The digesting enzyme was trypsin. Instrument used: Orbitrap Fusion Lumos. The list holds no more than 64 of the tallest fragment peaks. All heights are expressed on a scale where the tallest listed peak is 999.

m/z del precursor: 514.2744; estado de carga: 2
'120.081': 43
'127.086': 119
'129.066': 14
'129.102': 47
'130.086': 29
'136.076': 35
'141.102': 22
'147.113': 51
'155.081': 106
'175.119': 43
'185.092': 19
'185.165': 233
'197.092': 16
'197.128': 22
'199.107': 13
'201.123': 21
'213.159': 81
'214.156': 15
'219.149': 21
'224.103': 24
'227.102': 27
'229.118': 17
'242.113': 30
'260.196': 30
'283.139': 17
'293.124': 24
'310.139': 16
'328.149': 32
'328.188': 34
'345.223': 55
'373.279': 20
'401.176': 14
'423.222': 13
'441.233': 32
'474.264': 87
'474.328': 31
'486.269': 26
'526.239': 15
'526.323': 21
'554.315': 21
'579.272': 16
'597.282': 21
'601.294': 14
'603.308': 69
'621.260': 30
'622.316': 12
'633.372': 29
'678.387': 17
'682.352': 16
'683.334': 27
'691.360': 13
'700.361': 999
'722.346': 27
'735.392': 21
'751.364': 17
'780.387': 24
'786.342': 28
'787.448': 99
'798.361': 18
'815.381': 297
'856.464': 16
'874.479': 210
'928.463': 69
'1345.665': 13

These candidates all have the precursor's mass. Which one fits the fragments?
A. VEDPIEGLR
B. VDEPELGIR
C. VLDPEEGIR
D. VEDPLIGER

C, that is, VLDPEEGIR.

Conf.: 99%
Ion assignments: 175.119 -> y1, 185.165 -> a2, 199.107 -> internal PE-CO, 201.123 -> internal LD-CO, 213.159 -> b2, 227.102 -> internal PE, 229.118 -> internal LD, 328.188 -> b3, 345.223 -> y3, 474.264 -> y4, 603.308 -> y5, 682.352 -> y6-H2O, 683.334 -> b6, 700.361 -> y6, 722.346 -> b7-H2O, 798.361 -> y7-NH3, 815.381 -> y7, 928.463 -> y8